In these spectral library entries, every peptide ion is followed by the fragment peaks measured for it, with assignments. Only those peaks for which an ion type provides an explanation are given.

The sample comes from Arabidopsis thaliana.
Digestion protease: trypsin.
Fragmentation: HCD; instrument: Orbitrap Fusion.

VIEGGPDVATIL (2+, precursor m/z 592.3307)
(86.096 1.000) "imm. L/I"
(185.165 0.630) "a2+"
(767.395 0.384) "b8+"
(921.469 0.376) "b10-H2O+"
(213.160 0.355) "b2+"
(668.326 0.335) "b7+"
(245.186 0.282) "y2+"
(187.144 0.225) "int(TI-CO)"
(132.102 0.192) "y1+"
(838.432 0.177) "b9+"
(215.139 0.155) "int(TI)"
(155.081 0.110) "int(GP)"
(939.480 0.100) "b10+"
(342.202 0.083) "b3+"
(749.382 0.072) "b8-H2O+"
(312.156 0.070) "int(PDV)"
(270.110 0.065) "int(GPD)"
(213.087 0.065) "int(PD)"
(383.194 0.065) "int(PDVA)"
Certainty: very high

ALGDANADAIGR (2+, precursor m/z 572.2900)
(157.136 1.000) "a2+"
(86.097 0.454) "imm. L/I"
(416.269 0.428) "y4+"
(185.131 0.397) "b2+"
(531.297 0.295) "y5+"
(232.144 0.239) "y2+"
(959.469 0.188) "y10+"
(602.336 0.187) "y6+"
(716.380 0.162) "y7+"
(787.416 0.138) "y8+"
(345.228 0.110) "y3+"
(175.121 0.108) "y1+"
(286.145 0.071) "int(LGD)"
(186.090 0.051) "int(AN)"
Certainty: very high

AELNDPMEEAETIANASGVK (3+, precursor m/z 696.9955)
(646.350 1.000) "y7+"
(860.481 0.431) "y9+"
(759.433 0.336) "y8+"
(201.086 0.334) "b2+"
(575.312 0.311) "y6+"
(989.524 0.186) "y10+"
(358.142 0.152) "int(PME)"
(1029.415 0.150) "b9+"
(390.234 0.147) "y4+"
(487.185 0.143) "int(PMEE)"
(173.091 0.143) "a2+"
(900.375 0.141) "b8+"
(543.239 0.137) "b5+"
(343.161 0.117) "int(LND)"
(771.330 0.109) "b7+"
(558.222 0.095) "int(PMEEA)"
(1060.556 0.092) "y11+"
(303.201 0.092) "y3+"
(461.269 0.076) "y5+"
(687.263 0.076) "int(PMEEAE)"
(1312.527 0.072) "b12-H2O+"
(147.112 0.067) "y1+"
(1100.450 0.066) "b10+"
(764.868 0.064) "y15-H2O++"
(1189.606 0.062) "y12+"
(314.170 0.060) "b3+"
(773.867 0.055) "y15++"
(971.509 0.055) "y10-H2O+"
(1229.501 0.054) "b11+"
(259.092 0.054) "int(EE)"
(883.355 0.045) "b8-NH3+"
Certainty: very high

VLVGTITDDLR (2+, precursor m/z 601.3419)
(890.457 1.000) "y8+"
(989.526 0.899) "y9+"
(185.165 0.865) "a2+"
(213.160 0.793) "b2+"
(288.203 0.488) "y2+"
(619.306 0.368) "y5+"
(732.388 0.232) "y6+"
(86.096 0.207) "imm. L/I"
(833.435 0.195) "y7+"
(403.231 0.125) "y3+"
(872.449 0.116) "y8-H2O+"
(175.119 0.113) "y1+"
(971.518 0.092) "y9-H2O+"
(408.217 0.092) "y7-H2O++"
(436.727 0.074) "y8-H2O++"
(518.258 0.060) "y4+"
(1102.615 0.051) "y10+"
(187.145 0.045) "int(TI-CO)"
(215.139 0.043) "int(TI)"
(486.262 0.043) "y9-H2O++"
(258.146 0.042) "int(VGT)"
Certainty: very high

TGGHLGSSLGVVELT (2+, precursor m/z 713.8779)
(966.501 1.000) "b11+"
(867.432 0.718) "b10+"
(1194.608 0.451) "b13+"
(229.118 0.283) "int(VE)"
(1065.572 0.250) "b12+"
(483.755 0.232) "b11++"
(215.139 0.220) "y2-H2O+"
(233.149 0.207) "y2+"
(938.507 0.157) "a11+"
(466.243 0.149) "b5+"
(697.323 0.132) "b8+"
(120.065 0.113) "y1+"
(342.204 0.111) "int(VEL)"
(353.156 0.106) "b4+"
(810.412 0.105) "b9+"
(434.222 0.105) "b10++"
(533.287 0.099) "b12++"
(597.807 0.095) "b13++"
(792.401 0.088) "b9-H2O+"
(610.295 0.088) "b7+"
(243.134 0.083) "int(EL)"
(948.479 0.080) "b11-H2O+"
(1166.616 0.073) "a13+"
(425.213 0.065) "b10-H2O++"
(679.309 0.064) "b8-H2O+"
(849.421 0.064) "b10-H2O+"
(201.123 0.060) "int(SL)"
(102.055 0.059) "y1-H2O+"
Certainty: very high